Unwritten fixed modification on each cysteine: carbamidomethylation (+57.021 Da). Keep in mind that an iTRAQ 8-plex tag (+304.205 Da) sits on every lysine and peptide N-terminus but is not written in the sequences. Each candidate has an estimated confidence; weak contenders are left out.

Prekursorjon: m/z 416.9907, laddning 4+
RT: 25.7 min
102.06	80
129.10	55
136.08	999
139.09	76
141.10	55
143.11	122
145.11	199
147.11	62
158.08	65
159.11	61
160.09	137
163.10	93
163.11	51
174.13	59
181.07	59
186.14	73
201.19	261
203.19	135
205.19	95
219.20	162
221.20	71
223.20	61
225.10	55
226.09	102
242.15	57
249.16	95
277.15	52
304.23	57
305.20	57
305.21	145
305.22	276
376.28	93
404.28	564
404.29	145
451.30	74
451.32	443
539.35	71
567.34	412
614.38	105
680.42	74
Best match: VYLQNEYK (firm)
Molecular formula: C63[13C]14H121N17[15N]2O21
Calculated mass: 1663.9395 Da
Protein's organism: Felis catus
Neutral mass: 1663.934 Da
Residues the ladder does not order: Q4-E6
Peak assignments:
404.28: b1
451.32: y1
567.34: b2
305.21: tag ion
614.38: y2
376.28: a1
680.42: b3
539.35: a2

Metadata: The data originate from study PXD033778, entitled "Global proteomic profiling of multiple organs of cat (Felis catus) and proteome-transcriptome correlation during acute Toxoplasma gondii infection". Sample organism: Felis catus. Conditions of this sample: time: 7 days post-infection. Proteolysis: trypsin. These spectra were measured on TripleTOF 5600.